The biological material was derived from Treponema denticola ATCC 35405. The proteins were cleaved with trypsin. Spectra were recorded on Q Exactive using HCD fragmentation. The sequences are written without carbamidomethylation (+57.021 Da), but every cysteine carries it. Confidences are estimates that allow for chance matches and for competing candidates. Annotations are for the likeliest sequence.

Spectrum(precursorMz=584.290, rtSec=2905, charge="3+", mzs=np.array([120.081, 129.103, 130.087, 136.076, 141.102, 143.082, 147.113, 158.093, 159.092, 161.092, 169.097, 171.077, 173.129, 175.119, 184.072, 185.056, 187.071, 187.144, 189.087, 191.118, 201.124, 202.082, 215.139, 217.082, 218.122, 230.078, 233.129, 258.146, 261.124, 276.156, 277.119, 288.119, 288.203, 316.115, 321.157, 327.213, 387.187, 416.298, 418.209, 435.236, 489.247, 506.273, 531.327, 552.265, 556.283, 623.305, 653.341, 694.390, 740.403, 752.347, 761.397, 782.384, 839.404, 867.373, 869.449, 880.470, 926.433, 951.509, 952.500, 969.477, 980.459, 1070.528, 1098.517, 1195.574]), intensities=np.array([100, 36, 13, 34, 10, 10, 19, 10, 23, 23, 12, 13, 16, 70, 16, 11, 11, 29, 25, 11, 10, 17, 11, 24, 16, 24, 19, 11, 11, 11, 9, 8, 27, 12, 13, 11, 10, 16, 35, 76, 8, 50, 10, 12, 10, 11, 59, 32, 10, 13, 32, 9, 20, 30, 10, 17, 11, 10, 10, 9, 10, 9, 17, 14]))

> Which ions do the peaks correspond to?
imm(F) (120.081); y3 (435.236); y1 (175.119); b6 (653.341); y4 (506.273); y3-NH3 (418.209); imm(Y) (136.076); y14^2+ (761.397); b2 (230.078); y7 (839.404); int(PY-CO) (233.129); a2 (202.082); b11 (1098.517); y3^2+ (218.122); y11 (1195.574); y2-NH3 (321.157); int(PA) (169.097); int(GE) (187.071); int(PY) (261.124); int(GLR) (327.213); y8 (926.433); b5 (556.283); y1-NH3 (158.093); int(PA-CO) (141.102); a11 (1070.528); b10 (969.477); int(EF) (277.119); y6 (782.384); y4-NH3 (489.247)

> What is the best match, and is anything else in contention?
NDGLRPATSGEFAPYR
Conf.: almost certain
Other possibilities: n/a
Likely interfering peptide: TSIDEAFEEK (2+), giving y1 (147.113); b2 (189.087); y2 (276.156); y4 (552.265); y5 (623.305); y6 (752.347); y7 (867.373); y8 (980.459)